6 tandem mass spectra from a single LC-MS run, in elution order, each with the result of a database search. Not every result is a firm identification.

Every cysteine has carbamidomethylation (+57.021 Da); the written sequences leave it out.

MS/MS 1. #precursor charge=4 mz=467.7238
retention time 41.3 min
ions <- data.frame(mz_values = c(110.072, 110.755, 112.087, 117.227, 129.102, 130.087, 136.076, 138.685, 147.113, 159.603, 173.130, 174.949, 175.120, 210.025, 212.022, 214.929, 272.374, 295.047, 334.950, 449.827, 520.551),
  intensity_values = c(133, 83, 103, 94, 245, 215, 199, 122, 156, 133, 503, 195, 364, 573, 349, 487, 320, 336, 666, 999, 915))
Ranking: no reliable match

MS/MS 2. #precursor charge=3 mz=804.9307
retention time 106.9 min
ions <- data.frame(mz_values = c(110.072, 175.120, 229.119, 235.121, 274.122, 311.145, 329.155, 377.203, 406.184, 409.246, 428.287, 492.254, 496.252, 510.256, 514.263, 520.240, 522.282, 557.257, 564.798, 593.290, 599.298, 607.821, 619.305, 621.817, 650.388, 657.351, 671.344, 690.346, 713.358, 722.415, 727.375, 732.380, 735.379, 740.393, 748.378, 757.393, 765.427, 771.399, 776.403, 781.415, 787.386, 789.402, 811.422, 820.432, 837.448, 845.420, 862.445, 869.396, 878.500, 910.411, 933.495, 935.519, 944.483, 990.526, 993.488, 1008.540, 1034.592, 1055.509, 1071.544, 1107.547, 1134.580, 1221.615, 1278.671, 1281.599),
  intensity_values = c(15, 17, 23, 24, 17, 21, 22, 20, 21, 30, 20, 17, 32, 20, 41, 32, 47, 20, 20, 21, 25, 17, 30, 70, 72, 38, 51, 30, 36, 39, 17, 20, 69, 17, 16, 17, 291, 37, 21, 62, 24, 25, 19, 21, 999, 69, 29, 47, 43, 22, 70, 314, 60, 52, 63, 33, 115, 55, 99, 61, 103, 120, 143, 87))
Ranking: no reliable match
Part of the spectrum fits: LDTGSTVGIDGALYVK, charge 2, m/z 804.93; its peaks: b_2 229.12, y_3 409.25, y_6 650.39, y_8 878.50, y_9 935.52, y_10 1034.59

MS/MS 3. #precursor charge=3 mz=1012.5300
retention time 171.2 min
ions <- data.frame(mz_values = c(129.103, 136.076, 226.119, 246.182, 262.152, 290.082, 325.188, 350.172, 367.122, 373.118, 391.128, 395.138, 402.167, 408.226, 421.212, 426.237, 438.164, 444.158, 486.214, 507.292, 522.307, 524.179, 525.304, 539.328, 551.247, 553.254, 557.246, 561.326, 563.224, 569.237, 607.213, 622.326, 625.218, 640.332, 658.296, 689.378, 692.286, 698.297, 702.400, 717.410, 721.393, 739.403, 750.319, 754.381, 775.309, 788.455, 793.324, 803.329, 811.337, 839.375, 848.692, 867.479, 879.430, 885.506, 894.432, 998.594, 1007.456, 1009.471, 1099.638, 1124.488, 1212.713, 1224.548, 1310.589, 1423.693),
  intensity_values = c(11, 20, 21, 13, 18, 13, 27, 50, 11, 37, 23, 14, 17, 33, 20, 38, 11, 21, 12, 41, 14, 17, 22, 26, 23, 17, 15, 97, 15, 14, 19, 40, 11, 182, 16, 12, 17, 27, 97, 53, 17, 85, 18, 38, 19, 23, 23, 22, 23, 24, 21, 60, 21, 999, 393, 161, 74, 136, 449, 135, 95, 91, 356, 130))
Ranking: no confident match
Part of the spectrum fits: SVYACETITIPAGVTVDVK, charge 2, m/z 1012.03; its peaks: y_2 246.18, b_3 350.17, y_5 561.33, y_7 717.41, y_8 788.46, y_9 885.51, y_10 998.59, y_11 1099.64, y_12 1212.71

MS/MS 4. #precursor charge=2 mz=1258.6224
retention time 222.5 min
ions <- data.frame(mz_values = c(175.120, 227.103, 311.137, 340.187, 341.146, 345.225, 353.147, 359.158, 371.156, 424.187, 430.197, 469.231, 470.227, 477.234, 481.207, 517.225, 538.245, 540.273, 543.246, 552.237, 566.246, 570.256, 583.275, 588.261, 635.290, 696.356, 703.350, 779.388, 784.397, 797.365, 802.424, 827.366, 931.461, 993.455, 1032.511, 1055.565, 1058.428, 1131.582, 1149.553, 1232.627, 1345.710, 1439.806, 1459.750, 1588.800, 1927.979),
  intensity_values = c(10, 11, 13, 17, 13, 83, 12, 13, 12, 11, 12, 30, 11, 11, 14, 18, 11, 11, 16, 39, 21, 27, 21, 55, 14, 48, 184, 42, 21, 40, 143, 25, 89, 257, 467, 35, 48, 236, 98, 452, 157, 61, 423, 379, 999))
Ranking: no confident match

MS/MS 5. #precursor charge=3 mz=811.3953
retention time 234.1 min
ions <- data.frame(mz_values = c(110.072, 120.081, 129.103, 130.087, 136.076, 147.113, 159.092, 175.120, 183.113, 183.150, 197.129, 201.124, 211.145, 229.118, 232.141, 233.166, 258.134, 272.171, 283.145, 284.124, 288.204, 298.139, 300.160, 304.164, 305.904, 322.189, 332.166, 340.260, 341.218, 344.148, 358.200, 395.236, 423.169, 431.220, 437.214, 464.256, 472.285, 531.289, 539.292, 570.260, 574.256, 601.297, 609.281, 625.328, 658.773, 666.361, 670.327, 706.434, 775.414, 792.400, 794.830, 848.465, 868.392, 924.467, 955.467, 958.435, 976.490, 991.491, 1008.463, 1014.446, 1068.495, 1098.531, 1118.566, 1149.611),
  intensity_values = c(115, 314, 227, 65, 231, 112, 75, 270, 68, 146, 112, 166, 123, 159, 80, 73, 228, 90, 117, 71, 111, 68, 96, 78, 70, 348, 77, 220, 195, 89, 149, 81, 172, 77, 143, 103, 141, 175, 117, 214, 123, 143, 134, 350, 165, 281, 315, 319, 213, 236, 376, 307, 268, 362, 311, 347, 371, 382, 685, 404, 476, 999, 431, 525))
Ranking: unknown

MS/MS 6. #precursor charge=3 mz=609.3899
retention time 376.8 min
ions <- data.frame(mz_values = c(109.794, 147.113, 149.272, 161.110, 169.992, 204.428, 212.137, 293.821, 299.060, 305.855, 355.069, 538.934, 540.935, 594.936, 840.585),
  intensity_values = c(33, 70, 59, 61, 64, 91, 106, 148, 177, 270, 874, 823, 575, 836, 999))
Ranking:
- KPPPLPDAAVGAILILLK	very weak, 35%
Peak identities:
147.11 y_1
840.59 y_8

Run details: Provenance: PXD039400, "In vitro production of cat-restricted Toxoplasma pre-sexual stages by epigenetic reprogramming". The study covers Homo sapiens and Toxoplasma gondii RH. The study tests whether the transcription factors AP2XII-1 and AP2XI-2 repress merozoite genes in Toxoplasma tachyzoites. Human fibroblasts were infected with an RH strain in which both factors carry auxin-inducible degrons. The cells were treated with indole-3-acetic acid for 24, 32 or 48 h or mock-treated, and whole-proteome changes were measured in three biological replicates per condition. Experimental condition: strain: RH AP2XII-1 mAID / AP2XI-2 mAID; material: infected human foreskin fibroblast cells; genotype: AP2XII-1 and AP2XI-2 conditional double knockdown (auxin-inducible degron); treatment: indole-3-acetic acid (AP2 depletion); time: 48 h; medium: DMEM with 10% fetal bovine serum. The digesting enzyme was trypsin. What were the spectra measured on? Q Exactive HF.